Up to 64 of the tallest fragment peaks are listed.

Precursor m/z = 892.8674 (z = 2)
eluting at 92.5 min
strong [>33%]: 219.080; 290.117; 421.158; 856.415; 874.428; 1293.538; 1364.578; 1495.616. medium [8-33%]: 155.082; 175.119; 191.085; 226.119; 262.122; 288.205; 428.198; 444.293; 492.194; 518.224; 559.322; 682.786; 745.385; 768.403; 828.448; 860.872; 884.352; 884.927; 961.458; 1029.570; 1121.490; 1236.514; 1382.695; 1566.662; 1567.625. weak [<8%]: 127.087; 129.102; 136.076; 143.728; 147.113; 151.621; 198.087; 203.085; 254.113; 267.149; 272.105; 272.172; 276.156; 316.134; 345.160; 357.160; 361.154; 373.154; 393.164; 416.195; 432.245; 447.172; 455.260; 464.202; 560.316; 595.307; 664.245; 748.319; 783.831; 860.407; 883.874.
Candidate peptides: {"M[Oxidation]AAMAGDC[Carbamidomethyl]SEGEDGVIR": "confident, 99%"}
Modifications: oxidation on M1 and carbamidomethylation on C8 | Molecular formula: C68H113N21O29S3 | Bonds covered: 13 of 16 | Observed mass: 1783.720 Da | Stretches of unproven order: M1-A2, G11-E12, G14-V15
Fragment assignments: 155.082 b2-CH4SO; 175.119 y1; 191.085 a2; 203.085 internal AM; 219.080 b2; 226.119 b3-CH4SO; 262.122 a3; 272.105 b3-H2O; 288.205 y2; 290.117 b3; 345.160 internal AAMA; 357.160 b4-CH4SO; 393.164 a4; 421.158 b4; 428.198 b5-CH4SO; 444.293 y4; 464.202 a5; 492.194 b5; 559.322 y5; 664.245 b7; 682.786 y13++; 745.385 y7; 748.319 y14++; 783.831 y15++; 856.415 y8-H2O; 860.872 prec-CH4SO++; 874.428 y8; 884.352 prec-NH3++; 961.458 y9; 1121.490 y10; 1236.514 y11; 1293.538 y12; 1364.578 y13; 1495.616 y14; 1566.662 y15

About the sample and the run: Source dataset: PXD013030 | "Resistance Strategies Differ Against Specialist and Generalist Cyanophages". Sample conditions: organism: Synechococcus; treatment: cyanophage infection. Digestion of the proteins employed trypsin. Peptides were fragmented with HCD and the spectra were recorded on Q Exactive.